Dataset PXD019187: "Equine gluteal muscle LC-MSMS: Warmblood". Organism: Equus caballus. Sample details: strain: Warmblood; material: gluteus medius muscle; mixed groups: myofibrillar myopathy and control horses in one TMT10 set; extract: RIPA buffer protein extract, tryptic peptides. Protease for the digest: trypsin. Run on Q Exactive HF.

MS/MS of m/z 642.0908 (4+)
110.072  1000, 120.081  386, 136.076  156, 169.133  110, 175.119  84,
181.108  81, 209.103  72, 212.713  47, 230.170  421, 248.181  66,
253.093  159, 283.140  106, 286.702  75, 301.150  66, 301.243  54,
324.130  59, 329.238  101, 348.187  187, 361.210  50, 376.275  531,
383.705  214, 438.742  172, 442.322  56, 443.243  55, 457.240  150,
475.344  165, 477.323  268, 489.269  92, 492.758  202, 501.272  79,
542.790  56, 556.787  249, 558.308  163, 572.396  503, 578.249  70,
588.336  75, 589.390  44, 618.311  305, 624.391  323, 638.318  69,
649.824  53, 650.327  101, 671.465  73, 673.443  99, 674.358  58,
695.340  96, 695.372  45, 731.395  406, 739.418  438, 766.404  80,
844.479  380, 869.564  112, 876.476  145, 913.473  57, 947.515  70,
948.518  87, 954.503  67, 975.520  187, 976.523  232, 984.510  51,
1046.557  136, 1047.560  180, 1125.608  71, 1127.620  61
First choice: [TMT6plex]-EGAAHAFAQYNLDQFTPVK[TMT6plex]
Chance of being right: 99%
Mods: a TMT 6/10/11-plex tag on the N-terminus and a TMT 6/10/11-plex tag on K19 | Elemental formula: C112[13C]8H179N27[15N]2O33 | Theoretical neutral mass: 2564.3429 Da | Error: -3.4 ppm | Bond coverage: 12 of 18 | Neutral mass: 2564.334 Da
Peak labels:
immonium H: 110.07
y(1): 376.28
y(3): 572.40
cleaved tag: 230.17
immonium F: 120.08
b(9)++: 556.79
b(6)++: 383.71
b(8)++: 492.76
b(5)++: 348.19
y(2): 475.34
b(4): 558.31
immonium Y: 136.08
b(7)++: 457.24
y(4): 673.44
b(11)++: 695.34
internal-AH-CO: 181.11
b(6): 766.40
y(3)++: 286.70
internal-AH: 209.10
b(10)++: 638.32
b(7): 913.47
b(8): 984.51
b(5): 695.37
Apparently also in the isolation window: [TMT6plex]-MQELLMAHDFTK[TMT6plex] (3+), giving y(2) 477.32, b(2) 489.27, b(3) 618.31, y(3) 624.39, b(4) 731.40, y(4) 739.42, b(5) 844.48, y(5) 876.48, y(6) 947.52, b(6) 975.52, b(7) 1046.56